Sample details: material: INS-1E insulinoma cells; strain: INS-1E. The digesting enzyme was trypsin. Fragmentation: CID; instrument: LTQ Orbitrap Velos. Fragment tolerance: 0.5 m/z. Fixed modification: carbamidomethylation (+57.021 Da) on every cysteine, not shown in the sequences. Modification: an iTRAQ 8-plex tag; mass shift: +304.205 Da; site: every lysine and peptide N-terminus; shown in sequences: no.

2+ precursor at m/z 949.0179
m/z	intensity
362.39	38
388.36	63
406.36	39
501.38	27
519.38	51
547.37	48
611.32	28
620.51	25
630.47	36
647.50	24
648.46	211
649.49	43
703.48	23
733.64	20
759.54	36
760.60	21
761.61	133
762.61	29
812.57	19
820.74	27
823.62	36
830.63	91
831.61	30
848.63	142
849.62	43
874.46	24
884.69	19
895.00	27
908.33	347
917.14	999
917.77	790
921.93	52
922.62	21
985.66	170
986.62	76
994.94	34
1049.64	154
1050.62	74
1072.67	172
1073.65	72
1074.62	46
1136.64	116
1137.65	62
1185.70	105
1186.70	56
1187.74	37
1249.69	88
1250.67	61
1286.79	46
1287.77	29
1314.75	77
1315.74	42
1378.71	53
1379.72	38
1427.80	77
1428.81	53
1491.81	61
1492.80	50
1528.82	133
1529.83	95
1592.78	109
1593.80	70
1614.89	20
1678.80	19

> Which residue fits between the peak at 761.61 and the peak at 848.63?
Gap 87.02: serine (S), residue mass 87.03.

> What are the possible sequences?
TLELSPELVSM(ox)TTR - 99%

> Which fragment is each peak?
406.36 (b1), 501.38 (b2-H2O), 519.38 (b2), 611.32 (y5), 620.51 (a3), 630.47 (b3-H2O), 648.46 (b3), 649.49 (b3 13C), 733.64 (a4), 761.61 (b4), 762.61 (b4 13C), 823.62 (y7), 830.63 (b5-H2O), 831.61 (b5-H2O 13C), 848.63 (b5), 849.62 (b5 13C), 917.77 (a6), 1049.64 (y9), 1050.62 (y9 13C), 1074.62 (b7), 1136.64 (y10), 1137.65 (y10 13C), 1187.74 (b8), 1249.69 (y11), 1250.67 (y11 13C), 1286.79 (b9), 1287.77 (b9 13C), 1378.71 (y12), 1379.72 (y12 13C), 1491.81 (y13), 1492.80 (y13 13C)

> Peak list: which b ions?
b1, b2, b3, b4, b5, b7, b8 and b9.

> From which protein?
Nucleoporin 205 (Nup205, A0A8I5ZJ67, Rattus norvegicus), residues 200 to 213.

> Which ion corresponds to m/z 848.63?
You are looking at b5 at m/z 848.63, which corresponds to the first 5 residues (TLELS), charge 1+.